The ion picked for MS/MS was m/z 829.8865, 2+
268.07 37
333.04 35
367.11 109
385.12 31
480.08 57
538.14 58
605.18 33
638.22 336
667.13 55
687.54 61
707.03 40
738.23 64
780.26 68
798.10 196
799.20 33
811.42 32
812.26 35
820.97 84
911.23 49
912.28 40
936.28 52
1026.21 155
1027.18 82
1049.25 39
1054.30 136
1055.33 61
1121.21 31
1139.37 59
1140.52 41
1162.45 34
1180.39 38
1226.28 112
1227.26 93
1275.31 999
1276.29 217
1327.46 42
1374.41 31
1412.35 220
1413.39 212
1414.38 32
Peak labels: 538.14 -> y4, 667.13 -> y5, 798.10 -> y6, 911.23 -> y7, 1026.21 -> y8, 1139.37 -> y9, 1226.28 -> y10, 1412.35 -> y12, 820.97 -> p-H2O++, 799.20 -> y6 13C, 1027.18 -> y8 13C, 1140.52 -> y9 13C, 1227.26 -> y10 13C, 1413.39 -> y12 13C
Rank 1: VM(ox)GESLDLMEYIDK, probability 99%
PTMs: oxidation on M2
Error: +0.3 ppm
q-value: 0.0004
Protein: Uncharacterized protein (KP509_10G009200, A0A8T2TUS9)
Protein positions: 82-95
Taxon: Ceratopteris richardii
Residues whose order the peaks leave open: V1-M2, G3-E4, Y11-K14

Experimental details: Sample origin: Ceratopteris richardii. Protein cleavage by trypsin. Tandem mass spectra were obtained on Orbitrap Fusion. Fragment m/z values are accurate only to about 0.5.